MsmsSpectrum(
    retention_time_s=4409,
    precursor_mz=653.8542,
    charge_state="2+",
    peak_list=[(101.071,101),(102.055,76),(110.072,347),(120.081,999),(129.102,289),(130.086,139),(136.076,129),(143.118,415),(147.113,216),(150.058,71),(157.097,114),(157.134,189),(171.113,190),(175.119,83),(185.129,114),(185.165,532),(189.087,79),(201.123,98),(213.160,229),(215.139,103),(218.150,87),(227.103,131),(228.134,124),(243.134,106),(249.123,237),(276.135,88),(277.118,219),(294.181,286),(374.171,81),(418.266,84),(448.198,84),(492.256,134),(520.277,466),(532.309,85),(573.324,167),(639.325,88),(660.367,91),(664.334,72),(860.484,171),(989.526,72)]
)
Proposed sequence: AVFESIQNSLAK
Probability correct: 99%
Other candidates: n/a
Molecular formula: C58H95N15O19
Calculated mass: 1305.6929 Da
Bonds covered: 8 of 11
From protein: DNA-binding protein HU (hup, Q99U17)
Residues: 27-38
Observed mass: 1305.694 Da
Peptide ends: one end was not made by the enzyme
Order taken from the database: A1-V2, S5-I6, S9-L10
Labelled peaks:
Q immonium: 101.071
E immonium: 102.055
F immonium: 120.081
y1-H2O: 129.102
y1-NH3: 130.086
a2: 143.118
y1: 147.113
b2: 171.113
y2-NH3: 201.123
y2: 218.150
y4: 418.266
y5: 532.309
y6: 660.367
y8: 860.484
y9: 989.526

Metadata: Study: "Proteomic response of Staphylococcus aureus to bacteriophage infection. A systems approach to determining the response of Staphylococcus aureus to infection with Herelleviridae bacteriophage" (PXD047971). The sample material stems from Staphylococcus aureus. Sample conditions: strain: SA191REV (sequence type 239); material: cells; medium: LB. Protease used: trypsin. Spectra were acquired on Q Exactive HF.